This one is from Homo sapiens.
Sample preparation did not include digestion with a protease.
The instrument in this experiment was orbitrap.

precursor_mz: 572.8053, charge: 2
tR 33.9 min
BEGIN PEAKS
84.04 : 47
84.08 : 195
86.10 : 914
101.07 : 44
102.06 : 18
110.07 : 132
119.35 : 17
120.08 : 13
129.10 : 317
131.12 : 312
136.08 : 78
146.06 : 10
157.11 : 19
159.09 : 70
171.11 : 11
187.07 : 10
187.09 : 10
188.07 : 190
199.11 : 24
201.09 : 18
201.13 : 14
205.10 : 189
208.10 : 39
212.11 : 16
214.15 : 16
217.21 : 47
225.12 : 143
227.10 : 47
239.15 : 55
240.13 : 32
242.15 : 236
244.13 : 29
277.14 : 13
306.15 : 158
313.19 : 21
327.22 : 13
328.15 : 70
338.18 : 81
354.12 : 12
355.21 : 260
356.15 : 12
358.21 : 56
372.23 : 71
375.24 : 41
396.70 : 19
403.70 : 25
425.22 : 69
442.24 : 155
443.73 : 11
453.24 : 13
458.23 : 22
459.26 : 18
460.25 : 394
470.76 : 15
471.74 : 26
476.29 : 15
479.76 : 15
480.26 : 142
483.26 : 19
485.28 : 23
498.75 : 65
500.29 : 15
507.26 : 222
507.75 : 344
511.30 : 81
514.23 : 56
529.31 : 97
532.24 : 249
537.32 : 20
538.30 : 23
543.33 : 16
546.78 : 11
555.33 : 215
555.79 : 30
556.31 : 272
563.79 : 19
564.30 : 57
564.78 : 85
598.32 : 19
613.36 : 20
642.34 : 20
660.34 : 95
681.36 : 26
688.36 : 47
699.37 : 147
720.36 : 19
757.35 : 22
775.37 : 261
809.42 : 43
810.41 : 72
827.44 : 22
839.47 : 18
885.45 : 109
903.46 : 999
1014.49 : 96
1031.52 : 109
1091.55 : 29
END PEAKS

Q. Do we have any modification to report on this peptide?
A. No modifications to list.

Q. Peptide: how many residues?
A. It contains 9 residues.

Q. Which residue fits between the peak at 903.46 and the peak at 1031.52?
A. Difference 128.06, in line with glutamine (Q) (residue mass 128.06).

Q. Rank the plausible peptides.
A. IQKDKPETW (99%)

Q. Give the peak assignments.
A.
- Imm-E-H2O, 84.04
- Imm-K-NH3, 84.08
- Imm-L/I, 86.10
- Imm-Q, 101.07
- Imm-E, 102.06
- Imm-W, 159.09
- int PE-CO, 199.11
- y1+, 205.10
- a2+, 214.15
- b2-NH3+, 225.12
- int PE, 227.10
- b2+, 242.15
- int KD, 244.13
- y2+, 306.15
- int PET, 328.15
- int KDK, 372.23
- y7-NH3++, 443.73
- b8++, 470.76
- b4+, 485.28
- int QKDK, 500.29
- y8-H2O++, 507.26
- y8-NH3++, 507.75
- y4-H2O+, 514.23
- y4+, 532.24
- y5+, 660.34
- y6-H2O+, 757.35
- y6+, 775.37
- b7+, 839.47
- y7-H2O+, 885.45
- y7+, 903.46
- y8-NH3+, 1014.49
- y8+, 1031.52

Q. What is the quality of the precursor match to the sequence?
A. Theoretical m/z 572.8035; mass error +3.2 ppm.